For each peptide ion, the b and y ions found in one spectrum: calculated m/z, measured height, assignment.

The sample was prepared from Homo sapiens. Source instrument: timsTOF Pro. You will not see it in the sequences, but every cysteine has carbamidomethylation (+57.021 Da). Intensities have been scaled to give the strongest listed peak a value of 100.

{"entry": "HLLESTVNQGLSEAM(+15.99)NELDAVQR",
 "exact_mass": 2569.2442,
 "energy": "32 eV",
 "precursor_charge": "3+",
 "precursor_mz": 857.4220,
 "mzs": [303.18,402.25,473.28,493.28,511.77,540.28,588.31,596.82,640.34,681.36,689.82,701.39,704.86,740.38,746.36,774.87,780.43,830.44,894.47,895.92,935.44,944.48,991.98,1049.49,1085.01,1091.52,1162.55,1192.63,1378.63,1408.71],
 "intensities": [34.4,36.4,53.9,71.4,40.3,74.7,100.0,77.3,71.4,23.4,79.2,16.2,96.8,87.6,68.2,46.1,46.8,52.0,56.5,44.2,33.8,42.8,67.5,46.1,47.4,14.3,35.7,31.8,28.6,27.9],
 "ann": ["y2","y3","y4","b4","b9^2+","b10^2+","y5","b11^2+","b12^2+","b6","y12^2+","y6","b13^2+","b14^2+","y13^2+","y14^2+","b7","y7","b8","y16^2+","b17^2+","y8","b18^2+","b19^2+","b20^2+","y9","y10","b11","y12","b13"]}

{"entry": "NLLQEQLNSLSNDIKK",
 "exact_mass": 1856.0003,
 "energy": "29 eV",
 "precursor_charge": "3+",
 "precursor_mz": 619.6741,
 "mzs": [598.32,694.87,704.39,758.90,817.48,1018.55],
 "intensities": [67.3,100.0,78.5,37.4,80.4,64.5],
 "ann": ["b5","y12^2+","y6","y13^2+","y7","y9"]}

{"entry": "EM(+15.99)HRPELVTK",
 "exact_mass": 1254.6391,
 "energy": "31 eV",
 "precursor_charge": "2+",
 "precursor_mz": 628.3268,
 "mzs": [248.16,347.23,460.31,667.30,796.34,909.42,1008.49,1126.60],
 "intensities": [71.0,100.0,26.6,68.7,50.3,41.4,27.2,26.6],
 "ann": ["y2","y3","y4","b5","b6","b7","b8","y9"]}